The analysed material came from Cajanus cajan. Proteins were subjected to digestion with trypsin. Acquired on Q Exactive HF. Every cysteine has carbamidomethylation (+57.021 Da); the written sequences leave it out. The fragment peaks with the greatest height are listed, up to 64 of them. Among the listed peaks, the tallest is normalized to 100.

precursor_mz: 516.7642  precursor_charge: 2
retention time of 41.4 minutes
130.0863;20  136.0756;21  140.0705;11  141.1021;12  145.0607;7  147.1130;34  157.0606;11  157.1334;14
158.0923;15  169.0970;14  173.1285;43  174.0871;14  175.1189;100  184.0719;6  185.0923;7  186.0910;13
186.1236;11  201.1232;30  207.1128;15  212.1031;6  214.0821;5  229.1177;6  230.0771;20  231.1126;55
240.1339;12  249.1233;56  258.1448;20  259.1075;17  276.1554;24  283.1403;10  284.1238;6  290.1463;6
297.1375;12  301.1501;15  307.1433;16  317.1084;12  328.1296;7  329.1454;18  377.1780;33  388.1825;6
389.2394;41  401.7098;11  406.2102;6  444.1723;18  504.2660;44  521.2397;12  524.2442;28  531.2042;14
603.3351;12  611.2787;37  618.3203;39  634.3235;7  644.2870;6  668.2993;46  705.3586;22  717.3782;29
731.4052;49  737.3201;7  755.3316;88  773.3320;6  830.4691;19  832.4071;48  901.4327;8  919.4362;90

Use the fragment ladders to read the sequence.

The 2+ precursor ion, m/z 516.7642, has neutral mass 1031.514 Da.

y ladder, starting at 19.018 for water plus a proton, read from the C-terminus:
y1 147.1130: +128.0952 = K
y2 276.1554: +129.0424 = E
y3 389.2394: +113.0840 = L/I
y4 504.2660: +115.0266 = D
y5 603.3351: +99.0691 = V
y6 717.3782: +114.0431 = N
y7 832.4071: +115.0289 = D
y8 919.4362: +87.0291 = S
From the final y ion to the whole peptide (MH+): 113.08 = L/I

b ladder, read from the N-terminal end, beginning with a proton (1.007):
b2 201.1232: +200.1159 = a gap that fits L/I + S, or T + V (order open)
b? 644.2870: +443.1638 = unidentified residues
Gap between the last b ion and the whole peptide (MH+, less water): 370.22 = unidentified residues

matched_peptide = LSDNVDLEK; calculated_mass = 1031.514 Da. The masses do not tell L from I, so that choice is not read from the ladders.

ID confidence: secure, 99%
Explained peaks:
| m/z | ion |
|---|---|
| 130.0863 | y1-17 |
| 147.1130 | y1 |
| 173.1285 | a2 |
| 201.1232 | b2 |
| 258.1448 | y2-18 |
| 276.1554 | y2 |
| 317.1084 | SDN internal |
| 329.1454 | DNV internal |
| 389.2394 | y3 |
| 444.1723 | DNVD internal |
| 504.2660 | y4 |
| 603.3351 | y5 |
| 644.2870 | b6 |
| 717.3782 | y6 |
| 832.4071 | y7 |
| 901.4327 | y8-18 |
| 919.4362 | y8 |
Apparently also in the isolation window: EFSGSFSDR/2 at m/z 516.23, with y1 175.1189, y2 290.1463, y3 377.1780, y4 524.2442, y5 611.2787, y6 668.2993, y7 755.3316